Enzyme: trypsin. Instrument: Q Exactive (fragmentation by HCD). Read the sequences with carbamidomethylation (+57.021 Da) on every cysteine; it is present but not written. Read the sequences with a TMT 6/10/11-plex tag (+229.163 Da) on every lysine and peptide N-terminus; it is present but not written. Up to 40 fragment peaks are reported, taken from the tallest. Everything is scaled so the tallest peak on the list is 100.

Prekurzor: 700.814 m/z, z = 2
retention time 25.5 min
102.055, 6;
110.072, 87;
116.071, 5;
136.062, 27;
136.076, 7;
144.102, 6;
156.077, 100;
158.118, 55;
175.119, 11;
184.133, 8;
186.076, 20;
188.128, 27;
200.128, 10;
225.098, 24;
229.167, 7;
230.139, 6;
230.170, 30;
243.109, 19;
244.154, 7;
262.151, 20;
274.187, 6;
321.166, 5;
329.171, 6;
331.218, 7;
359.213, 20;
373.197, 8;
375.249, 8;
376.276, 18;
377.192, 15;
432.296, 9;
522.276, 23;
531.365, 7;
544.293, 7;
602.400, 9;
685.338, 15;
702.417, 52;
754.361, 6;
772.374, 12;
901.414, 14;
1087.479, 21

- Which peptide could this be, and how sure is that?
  {"EYYSEADASH": "99%"}

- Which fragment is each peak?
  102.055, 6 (E immonium);
110.072, 87 (H immonium);
116.071, 5 (unknown);
136.062, 27 (unknown);
136.076, 7 (Y immonium);
144.102, 6 (unknown);
156.077, 100 (y1);
158.118, 55 (unknown);
175.119, 11 (unknown);
184.133, 8 (unknown);
186.076, 20 (unknown);
188.128, 27 (unknown);
200.128, 10 (unknown);
225.098, 24 (y2-H2O);
229.167, 7 (unknown);
230.139, 6 (unknown);
230.170, 30 (intact tag);
243.109, 19 (y2);
244.154, 7 (unknown);
262.151, 20 (unknown);
274.187, 6 (unknown);
321.166, 5 (unknown);
329.171, 6 (unknown);
331.218, 7 (a1);
359.213, 20 (b1);
373.197, 8 (unknown);
375.249, 8 (unknown);
376.276, 18 (unknown);
377.192, 15 (unknown);
432.296, 9 (unknown);
522.276, 23 (b2);
531.365, 7 (unknown);
544.293, 7 (unknown);
602.400, 9 (unknown);
685.338, 15 (b3);
702.417, 52 (unknown);
754.361, 6 (b4-H2O);
772.374, 12 (b4);
901.414, 14 (b5);
1087.479, 21 (b7)

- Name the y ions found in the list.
  y1 and y2.

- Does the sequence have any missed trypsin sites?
  There are none.